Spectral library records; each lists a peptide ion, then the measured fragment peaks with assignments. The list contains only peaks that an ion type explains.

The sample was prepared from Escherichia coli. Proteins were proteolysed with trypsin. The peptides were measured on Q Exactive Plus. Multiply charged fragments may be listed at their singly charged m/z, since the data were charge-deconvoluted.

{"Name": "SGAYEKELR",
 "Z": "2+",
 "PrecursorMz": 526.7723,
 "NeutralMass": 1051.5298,
 "msms": [[136.0764, 4, "immonium Y"], [145.0602, 5, "b2+"], [216.0983, 3, "b3+"], [419.2268, 9, "y6++"], [454.7463, 6, "y7++"], [483.2586, 5, "y8++"], [545.3463, 6, "y4+"], [674.3840, 12, "y5+"], [837.4449, 8, "y6+"], [1052.5391, 100, "precursor+"]]}
Confidence: firm, 99%